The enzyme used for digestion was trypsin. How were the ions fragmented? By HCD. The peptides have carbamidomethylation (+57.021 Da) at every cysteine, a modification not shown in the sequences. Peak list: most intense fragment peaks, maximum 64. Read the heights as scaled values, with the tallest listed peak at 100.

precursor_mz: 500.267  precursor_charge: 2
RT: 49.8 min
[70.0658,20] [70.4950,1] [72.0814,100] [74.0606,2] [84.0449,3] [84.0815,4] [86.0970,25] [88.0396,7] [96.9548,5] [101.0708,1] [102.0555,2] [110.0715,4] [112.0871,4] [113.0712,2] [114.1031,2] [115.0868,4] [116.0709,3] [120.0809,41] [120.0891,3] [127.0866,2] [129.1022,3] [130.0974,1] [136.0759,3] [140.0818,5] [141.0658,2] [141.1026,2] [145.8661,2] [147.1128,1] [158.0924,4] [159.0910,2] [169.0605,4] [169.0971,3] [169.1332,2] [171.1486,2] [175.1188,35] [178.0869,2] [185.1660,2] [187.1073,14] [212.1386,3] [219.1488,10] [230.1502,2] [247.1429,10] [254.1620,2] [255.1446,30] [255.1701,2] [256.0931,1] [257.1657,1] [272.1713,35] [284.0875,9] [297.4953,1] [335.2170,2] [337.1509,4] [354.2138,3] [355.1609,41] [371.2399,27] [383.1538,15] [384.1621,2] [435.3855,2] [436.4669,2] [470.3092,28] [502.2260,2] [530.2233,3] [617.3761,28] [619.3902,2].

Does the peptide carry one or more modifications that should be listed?
Yes, record cyclisation to pyroglutamate on the N-terminus.

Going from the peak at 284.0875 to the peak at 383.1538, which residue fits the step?
The separation is 99.0663, consistent with valine (V) at residue mass 99.0684.

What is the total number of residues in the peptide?
9 residues in total.

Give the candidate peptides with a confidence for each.
#1 [Gln->pyro-Glu]-QGDVFVVPR [near certain, 99%]

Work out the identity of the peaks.
y1 175.1188
y2 272.1713
y3 371.2399
y4 470.3092
y5 617.3761
b2 169.0605
b3 284.0875
b4 383.1538
b5 530.2233
y1-17 158.0924
y2-18 254.1620
y2-17 255.1446
y3-17 354.2138
a1 84.0449
a2 141.0658
a3 256.0931
a4 355.1609
a5 502.2260
internal VF-28 219.1488
internal VF 247.1429
immonium P 70.0658
immonium V 72.0814
immonium D 88.0396
immonium Q 101.0708
immonium R-17 112.0871
immonium F 120.0809

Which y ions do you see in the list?
y1, y2, y3, y4 and y5.

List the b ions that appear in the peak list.
b2, b3, b4 and b5.